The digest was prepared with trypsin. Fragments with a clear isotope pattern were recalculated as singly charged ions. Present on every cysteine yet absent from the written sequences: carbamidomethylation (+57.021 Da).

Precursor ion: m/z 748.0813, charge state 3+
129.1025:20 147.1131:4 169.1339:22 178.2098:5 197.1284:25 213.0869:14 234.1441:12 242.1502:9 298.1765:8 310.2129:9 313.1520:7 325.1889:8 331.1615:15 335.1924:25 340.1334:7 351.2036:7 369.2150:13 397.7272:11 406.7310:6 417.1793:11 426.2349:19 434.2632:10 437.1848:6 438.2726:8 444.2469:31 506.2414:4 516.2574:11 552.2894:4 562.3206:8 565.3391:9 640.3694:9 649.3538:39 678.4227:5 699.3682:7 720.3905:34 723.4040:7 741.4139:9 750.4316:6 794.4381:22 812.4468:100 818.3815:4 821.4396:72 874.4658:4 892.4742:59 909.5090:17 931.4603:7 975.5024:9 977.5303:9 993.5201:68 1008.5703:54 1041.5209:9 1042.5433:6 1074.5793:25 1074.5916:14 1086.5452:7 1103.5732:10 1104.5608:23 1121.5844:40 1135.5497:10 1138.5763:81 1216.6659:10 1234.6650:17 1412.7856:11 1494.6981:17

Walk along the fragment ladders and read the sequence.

With a charge of 3+, the precursor at m/z 748.0813 amounts to 2241.222 Da as a neutral molecule.

We read the y series from the C-terminus, starting from water plus a proton (19.018):
y1 147.1131: +128.0953 = K
y2 234.1441: +87.0310 = S
y3 335.1924: +101.0483 = T
y4 434.2632: +99.0708 = V
y5 562.3206: +128.0574 = Q
y6 649.3538: +87.0332 = S
y7 720.3905: +71.0367 = A
y8 821.4396: +101.0491 = T
y9 892.4742: +71.0346 = A
y10 993.5201: +101.0459 = T
y11 1121.5844: +128.0643 = Q
y12 1234.6650: +113.0806 = L/I
Step from the last y ion to MH+: 1007.56 = a gap, not read here

b ladder, starting at 1.007 for a proton, read from the N-terminus:
b 331.1615: +330.1542 = a gap, not read here
b 444.2469: +113.0854 = L/I
b 640.3694: +196.1225 = a gap (could be P + V, in either order)
b 741.4139: +101.0445 = T
b 812.4468: +71.0329 = A
b 909.5090: +97.0622 = P
b 1008.5703: +99.0613 = V

What the steps support is {330.1542}L{196.1225}TAPVLQTATASQVTSK; they leave the rest open. Any L could be I.

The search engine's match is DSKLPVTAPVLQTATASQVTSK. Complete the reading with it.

330.1542: DSK, 330.154 by calculation
196.1225: PV, 196.121 by calculation
The whole peptide comes to 2241.222 Da, against 2241.222 measured.

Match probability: 99%
Fragment annotation:
ion	m/z
b8	812.45
y8	821.44
y10	993.52
y9	892.47
b10	1008.57
y11	1121.58
y6	649.35
y7	720.39
b4	444.25
y3	335.19
int PV	197.13
y11-NH3	1104.56
int PV-CO	169.13
b8-H2O	794.44
y1-H2O	129.10
b4-H2O	426.23
y12	1234.67
b9	909.51
b3	331.16
int PVTA	369.22
y2	234.14
b8-H2O++	397.73
y14-H2O	1412.79
y11-H2O	1103.57
y4	434.26
y12-H2O	1216.67
y10-H2O	975.50
int LPV	310.21
int LQ	242.15
b7	741.41
int PVTAPV	565.34
b6	640.37
y5	562.32
int PVT	298.18
int PVLQ	438.27
b7-H2O	723.40
b3-H2O	313.15
b8++	406.73
y11-H2O++	552.29
y1	147.11
y9-H2O	874.47